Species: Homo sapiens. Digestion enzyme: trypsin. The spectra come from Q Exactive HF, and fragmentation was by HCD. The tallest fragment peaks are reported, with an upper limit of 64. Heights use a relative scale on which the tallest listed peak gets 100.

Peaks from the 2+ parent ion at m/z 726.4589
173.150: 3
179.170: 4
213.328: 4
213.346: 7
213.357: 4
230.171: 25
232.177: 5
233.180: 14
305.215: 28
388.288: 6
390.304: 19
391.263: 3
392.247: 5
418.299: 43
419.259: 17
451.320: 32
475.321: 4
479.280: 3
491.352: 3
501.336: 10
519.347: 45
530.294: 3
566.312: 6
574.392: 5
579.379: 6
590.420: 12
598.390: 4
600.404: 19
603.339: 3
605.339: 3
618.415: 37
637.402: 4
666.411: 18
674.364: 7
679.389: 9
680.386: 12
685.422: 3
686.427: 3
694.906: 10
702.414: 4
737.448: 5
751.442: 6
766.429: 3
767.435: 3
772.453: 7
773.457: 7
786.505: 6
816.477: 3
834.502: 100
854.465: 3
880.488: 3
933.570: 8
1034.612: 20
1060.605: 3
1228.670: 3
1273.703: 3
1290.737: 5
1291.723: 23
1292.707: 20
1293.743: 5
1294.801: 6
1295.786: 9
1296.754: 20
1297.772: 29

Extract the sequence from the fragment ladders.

Precursor m/z 726.4589, charge 2+, neutral mass 1450.903 Da.

y series read C-terminus first; origin at water plus a proton (19.018):
y1 451.320: +432.302 = K(+304.21)
y2 579.379: +128.059 = Q
y3 666.411: +87.032 = S
y4 737.448: +71.037 = A
y5 834.502: +97.054 = P
y6 933.570: +99.068 = V
y7 1034.612: +101.042 = T
What is left from the last y ion to MH+: 417.30 = L/I with the terminal +304.21

b series read N-terminus first; origin at a proton (1.007):
b1 418.299: +417.292 = L/I with the terminal +304.21
b2 519.347: +101.048 = T
b3 618.415: +99.068 = V
b5 786.505: +168.090 = a mass that would fit A + P
From the end of the b ladder to the whole peptide (MH+, less water): 647.39 = a gap, not read here

The peptide assignment is [+304.2071]-ITVPASQK[+304.2071], for which the calculated mass is 1450.900 Da. The ladders do not distinguish L from I.

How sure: confident, 99%
Labelled peaks: [(451.320, "y1"), (579.379, "y2"), (666.411, "y3"), (737.448, "y4"), (834.502, "y5"), (933.570, "y6"), (1034.612, "y7"), (418.299, "b1"), (519.347, "b2"), (618.415, "b3"), (786.505, "b5"), (501.336, "b2-H2O"), (600.404, "b3-H2O"), (390.304, "a1"), (491.352, "a2"), (590.420, "a3"), (305.215, "whole tag")]
Likely interfering peptide: [+304.2071]-SSSISSFK[+304.2071] (2+), giving b2 479.280, b3 566.312, y2 598.390, y3 685.422, b5 766.429, y4 772.453